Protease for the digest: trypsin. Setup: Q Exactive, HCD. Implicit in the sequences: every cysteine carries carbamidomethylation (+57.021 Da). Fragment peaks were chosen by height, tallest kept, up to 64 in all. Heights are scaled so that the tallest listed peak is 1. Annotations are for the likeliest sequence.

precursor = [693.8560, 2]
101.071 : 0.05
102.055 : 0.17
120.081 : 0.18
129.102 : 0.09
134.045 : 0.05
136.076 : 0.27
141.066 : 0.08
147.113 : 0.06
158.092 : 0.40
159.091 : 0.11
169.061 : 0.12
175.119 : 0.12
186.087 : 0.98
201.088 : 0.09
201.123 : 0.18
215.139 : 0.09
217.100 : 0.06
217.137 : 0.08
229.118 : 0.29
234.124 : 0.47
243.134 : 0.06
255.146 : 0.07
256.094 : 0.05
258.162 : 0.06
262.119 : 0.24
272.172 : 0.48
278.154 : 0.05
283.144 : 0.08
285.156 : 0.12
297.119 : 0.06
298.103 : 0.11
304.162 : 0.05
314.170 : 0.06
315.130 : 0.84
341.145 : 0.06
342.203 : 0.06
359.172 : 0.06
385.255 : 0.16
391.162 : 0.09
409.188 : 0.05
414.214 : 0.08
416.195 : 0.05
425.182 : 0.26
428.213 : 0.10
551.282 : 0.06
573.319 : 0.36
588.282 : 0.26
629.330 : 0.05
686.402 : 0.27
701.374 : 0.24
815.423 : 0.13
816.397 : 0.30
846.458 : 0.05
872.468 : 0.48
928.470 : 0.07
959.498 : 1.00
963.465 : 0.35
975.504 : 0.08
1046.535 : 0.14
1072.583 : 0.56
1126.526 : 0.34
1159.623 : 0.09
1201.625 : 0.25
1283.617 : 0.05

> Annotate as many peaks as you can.
| m/z | ion |
|---|---|
| 102.055 | imm E |
| 158.092 | a2 |
| 169.061 | b2-NH3 |
| 175.119 | y1 |
| 186.087 | b2 |
| 201.088 | internal AE |
| 201.123 | internal LS |
| 215.139 | internal EL-CO |
| 243.134 | internal EL |
| 255.146 | y2-NH3 |
| 272.172 | y2 |
| 297.119 | b3-H2O |
| 298.103 | b3-NH3 |
| 314.170 | internal AEL |
| 315.130 | b3 |
| 385.255 | y3 |
| 428.213 | b4 |
| 573.319 | y5 |
| 686.402 | y6 |
| 872.468 | y8 |
| 959.498 | y9 |
| 1072.583 | y10 |
| 1201.625 | y11 |

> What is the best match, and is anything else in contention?
NAELSGELGMIPR - 99%

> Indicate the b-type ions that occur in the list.
b2, b3 and b4.

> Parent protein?
Uncharacterized protein (PSYICH_LOCUS4384, A0A9P0CR35), residues 67 to 79.

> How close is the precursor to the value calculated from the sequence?
From the calculated m/z, 693.8559, an error of +0.1 ppm follows.